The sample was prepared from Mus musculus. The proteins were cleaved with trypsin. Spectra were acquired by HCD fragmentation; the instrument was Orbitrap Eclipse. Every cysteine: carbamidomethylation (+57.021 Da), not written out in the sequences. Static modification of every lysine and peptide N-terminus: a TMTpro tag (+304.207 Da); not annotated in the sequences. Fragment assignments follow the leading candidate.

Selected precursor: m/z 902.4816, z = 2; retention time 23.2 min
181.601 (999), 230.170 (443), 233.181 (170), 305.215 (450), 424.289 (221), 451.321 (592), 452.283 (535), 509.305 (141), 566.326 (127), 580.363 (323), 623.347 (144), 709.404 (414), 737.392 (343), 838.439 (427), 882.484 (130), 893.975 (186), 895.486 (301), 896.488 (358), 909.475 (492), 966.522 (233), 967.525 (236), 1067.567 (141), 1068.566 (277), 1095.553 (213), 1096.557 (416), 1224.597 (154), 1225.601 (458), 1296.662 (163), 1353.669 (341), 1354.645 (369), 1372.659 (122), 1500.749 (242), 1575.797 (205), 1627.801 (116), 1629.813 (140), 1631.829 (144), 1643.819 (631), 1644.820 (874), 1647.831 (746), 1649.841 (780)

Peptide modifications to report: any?
No, none.

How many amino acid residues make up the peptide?
Length: 11 residues.

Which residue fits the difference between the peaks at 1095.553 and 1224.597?
Here the gap is 129.044, a match for glutamate (E) with its residue mass of 129.043.

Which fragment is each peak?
[(451.321, "y1"), (452.283, "b1"), (909.475, "b7"), (305.215, "intact tag"), (838.439, "b6"), (709.404, "y3"), (737.392, "b5"), (580.363, "y2"), (895.486, "y4"), (967.525, "y5 13C"), (966.522, "y5"), (424.289, "a1"), (1095.553, "b8"), (893.975, "precursor-NH3^2+"), (1224.597, "b9"), (623.347, "b4"), (509.305, "b2"), (1067.567, "y6"), (566.326, "b3")]

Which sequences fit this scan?
#1 FGGGNTAWEEK (confidence 99%)

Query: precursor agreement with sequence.
The deviation from the calculated m/z of 902.4797 is +2.1 ppm.

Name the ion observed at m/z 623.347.
m/z 623.347, ion b4, the first 4 residues (FGGG), charge 1+.

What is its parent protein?
Protein disulfide isomerase Creld2 (Creld2, Q9CYA0), residues 51 to 61.

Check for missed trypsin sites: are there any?
No site was missed.